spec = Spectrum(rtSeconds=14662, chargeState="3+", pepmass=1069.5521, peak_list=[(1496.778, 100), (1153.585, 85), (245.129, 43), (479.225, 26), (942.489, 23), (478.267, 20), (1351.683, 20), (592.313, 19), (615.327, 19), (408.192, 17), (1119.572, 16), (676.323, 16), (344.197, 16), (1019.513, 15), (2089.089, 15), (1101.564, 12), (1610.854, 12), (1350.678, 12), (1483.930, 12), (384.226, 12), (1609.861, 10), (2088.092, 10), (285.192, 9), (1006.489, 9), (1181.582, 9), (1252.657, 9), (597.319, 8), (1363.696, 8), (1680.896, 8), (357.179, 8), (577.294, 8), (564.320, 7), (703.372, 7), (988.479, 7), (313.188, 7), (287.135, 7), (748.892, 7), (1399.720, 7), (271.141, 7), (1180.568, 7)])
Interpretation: GAALSQTTEFLPFYALPFVPNPMVHPSFK, probable
PTMs: none | Chemical formula: C154H224N34O39S | Bond coverage: 13 of 28 | Source protein: LisH domain-containing protein ARMC9 (ARMC9, Q7Z3E5) | Species: Homo sapiens | Precursor neutral mass: 3205.634 Da | Order not fixed by the main ion series: G1-L4, S5-F10, P12-F13, P20-N21, P22-V24, P26-K29
Ions assigned:
mz,ion
245.13,int. PF
285.19,a4
313.19,b4
344.20,int. PFV
408.19,int. PFY
478.27,y4
577.29,y10^2+
592.31,int. PFYAL
597.32,y5-18
615.33,y5
676.32,int. PNPMVH
748.89,y13^2+
942.49,y8
988.48,b10-18
1006.49,b10
1101.56,b11-18
1119.57,b11
1153.59,y10
1252.66,y11
1363.70,b13
1399.72,y12
1496.78,y13
1609.86,y14
1610.85,y14 iso1
1680.90,y15
2088.09,y18
2089.09,y18 iso1

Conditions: The material is from Homo sapiens. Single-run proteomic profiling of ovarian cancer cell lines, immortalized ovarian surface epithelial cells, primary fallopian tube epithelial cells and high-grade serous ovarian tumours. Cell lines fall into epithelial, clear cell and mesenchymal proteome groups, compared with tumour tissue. Recorded for this sample: material: high-grade serous ovarian tumour tissue; clinical group: high-grade serous ovarian cancer. The sample was digested using trypsin. Fragmentation was done with HCD.